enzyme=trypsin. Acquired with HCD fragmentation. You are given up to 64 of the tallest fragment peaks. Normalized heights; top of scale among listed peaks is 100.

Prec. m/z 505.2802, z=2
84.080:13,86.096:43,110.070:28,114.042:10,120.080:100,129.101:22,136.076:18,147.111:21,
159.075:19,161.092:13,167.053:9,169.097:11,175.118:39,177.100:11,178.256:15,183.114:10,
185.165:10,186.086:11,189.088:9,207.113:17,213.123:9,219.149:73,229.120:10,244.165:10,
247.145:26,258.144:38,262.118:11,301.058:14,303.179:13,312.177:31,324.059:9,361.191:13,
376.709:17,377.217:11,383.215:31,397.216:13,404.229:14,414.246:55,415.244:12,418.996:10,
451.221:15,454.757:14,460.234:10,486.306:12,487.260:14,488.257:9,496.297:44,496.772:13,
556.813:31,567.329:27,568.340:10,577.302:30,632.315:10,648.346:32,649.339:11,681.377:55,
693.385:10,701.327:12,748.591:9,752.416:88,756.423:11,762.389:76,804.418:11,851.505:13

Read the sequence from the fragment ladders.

The neutral mass of the precursor (m/z 505.2802, 2+) is 1008.546 Da.

y series from the C-terminal end, starting value H2O + H+ (19.018):
y1 175.118: +156.100 = R
y2 312.177: +137.059 = H
y3 383.215: +71.038 = A
y4 496.297: +113.082 = L/I
y5 567.329: +71.032 = A
y6 681.377: +114.048 = N
y7 752.416: +71.039 = A
The last y ion falls 257.14 short of MH+, which corresponds to a gap that could be E + K, or R + T

b ladder, read from the N-terminal end, beginning with a proton (1.007):
b2 159.075: +158.068 = a gap that could be A + S, or G + T
b3 258.144: +99.069 = V

These singly charged ions give only part of the sequence: <158.068>VANALAHR. Any L could be I.

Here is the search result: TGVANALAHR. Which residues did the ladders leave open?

158.068 Da is TG, whose residues add up to 158.069.
Whole peptide: calculated 1008.546 Da, measured 1008.546.

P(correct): 99%
Assigned peaks: 86.096 -> imm L/I, 110.070 -> imm H, 159.075 -> b2, 175.118 -> y1, 258.144 -> b3, 312.177 -> y2, 376.709 -> y7++, 383.215 -> y3, 454.757 -> y9++, 496.297 -> y4, 496.772 -> precursor-NH3++, 567.329 -> y5, 681.377 -> y6, 752.416 -> y7